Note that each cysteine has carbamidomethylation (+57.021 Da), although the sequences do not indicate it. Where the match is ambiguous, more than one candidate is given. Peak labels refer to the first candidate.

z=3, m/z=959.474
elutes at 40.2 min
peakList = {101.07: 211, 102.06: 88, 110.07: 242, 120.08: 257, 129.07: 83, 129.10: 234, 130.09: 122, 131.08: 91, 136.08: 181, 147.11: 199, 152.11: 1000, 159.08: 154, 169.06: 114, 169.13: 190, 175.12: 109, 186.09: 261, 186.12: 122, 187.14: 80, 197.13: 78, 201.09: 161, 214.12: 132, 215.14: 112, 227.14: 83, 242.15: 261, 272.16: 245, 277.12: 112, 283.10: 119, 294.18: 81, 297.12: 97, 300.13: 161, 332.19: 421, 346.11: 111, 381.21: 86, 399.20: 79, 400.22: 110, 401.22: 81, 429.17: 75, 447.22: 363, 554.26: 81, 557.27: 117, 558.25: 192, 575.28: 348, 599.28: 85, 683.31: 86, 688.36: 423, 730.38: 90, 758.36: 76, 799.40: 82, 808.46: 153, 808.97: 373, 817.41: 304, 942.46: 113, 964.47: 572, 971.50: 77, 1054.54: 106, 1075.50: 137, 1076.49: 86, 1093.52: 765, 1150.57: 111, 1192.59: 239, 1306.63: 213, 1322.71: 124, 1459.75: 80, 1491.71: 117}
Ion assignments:
mz,ion
147.11,y1
332.19,y3
447.22,y4
575.28,y5
688.36,y6
817.41,y7
964.47,y8
1093.52,y9
1192.59,y10
1306.63,y11
1491.71,y13
159.08,b2
272.16,b3
400.22,b4
971.50,b9
129.10,y1-H2O
130.09,y1-NH3
557.27,y5-H2O
558.25,y5-NH3
799.40,y7-H2O
1075.50,y9-H2O
1076.49,y9-NH3
1054.54,b10-H2O
131.08,a2
186.09,internal QG
186.12,internal NV-CO
187.14,internal TL-CO
197.13,internal TL-H2O
201.09,internal AE
214.12,internal NV
215.14,internal TL
242.15,internal IQ
277.12,internal EF
300.13,internal QGN
399.20,internal GQNV
401.22,internal GFK[Crotonyl]
101.07,imm Q
102.06,imm E
120.08,imm F
Call: SAIQGNGFK[Crotonyl]TLAEGQNVEFEIQDGQK (fairly high)
Modified residues: crotonylation on K9 | Theoretical neutral mass: 2875.3988 Da | Share of listed intensity explained: 67% | Bonds covered: 15 of 25 | Protein: Cold shock-like protein CspC (cspC, P0A9Y8)

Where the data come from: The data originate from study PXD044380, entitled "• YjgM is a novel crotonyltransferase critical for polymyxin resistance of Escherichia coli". Sample species: Escherichia coli. Sample conditions: material: whole-cell protein; genotype: wild type; extract: crotonyl-lysine peptide enrichment. The peptides come from proteins digested with trypsin. Tandem mass spectra were obtained on Q Exactive by means of HCD fragmentation.